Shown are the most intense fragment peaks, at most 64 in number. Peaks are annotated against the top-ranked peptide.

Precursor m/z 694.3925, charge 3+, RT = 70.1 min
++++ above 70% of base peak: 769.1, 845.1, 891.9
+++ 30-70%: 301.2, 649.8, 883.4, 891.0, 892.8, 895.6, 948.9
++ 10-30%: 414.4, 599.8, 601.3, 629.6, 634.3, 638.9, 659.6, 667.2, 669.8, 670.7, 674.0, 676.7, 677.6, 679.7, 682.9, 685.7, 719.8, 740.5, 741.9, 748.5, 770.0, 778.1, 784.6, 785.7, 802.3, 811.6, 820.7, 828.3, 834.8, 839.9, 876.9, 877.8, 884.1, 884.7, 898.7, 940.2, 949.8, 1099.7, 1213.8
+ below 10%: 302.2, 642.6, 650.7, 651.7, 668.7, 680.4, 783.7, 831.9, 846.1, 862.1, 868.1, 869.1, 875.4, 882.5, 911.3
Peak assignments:
ion	m/z
y3	301.2
y4	414.4
y7	740.5
y11^2	599.8
y12^2	649.8
y15^2	828.3
y16^2	891.9
y17^2	948.9
b6	784.6
b7	883.4
b9	1099.7
b13^2	778.1
b14^2	834.8
b15^2	891.0
b13-H2O^2	769.1
b6 M+1	785.7
Likeliest peptide: K[Carbamidomethyl]LQLEDVSENKNVIIPGK
Probability: 0.60
Not ruled out: [Carbamidomethyl]-KLQLEDVSENKNVIIPGK (0.30)
Observed mass: 2080.156 Da

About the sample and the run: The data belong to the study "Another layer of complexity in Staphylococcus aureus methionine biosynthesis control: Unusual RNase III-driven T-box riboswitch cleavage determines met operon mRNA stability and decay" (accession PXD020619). Biological source: Staphylococcus aureus subsp. aureus str. Newman. The sample: strain: Newman; material: cells; medium: chemically defined medium without methionine; treatment: methionine addition after methionine deprivation; dose: 10 mM methionine; time: 240 min after methionine addition; method: Orbitrap Elite, label-free. Protein digestion was performed with trypsin. Spectra were acquired by CID fragmentation. Fragments were measured at unit resolution, so match them within 0.5 m/z.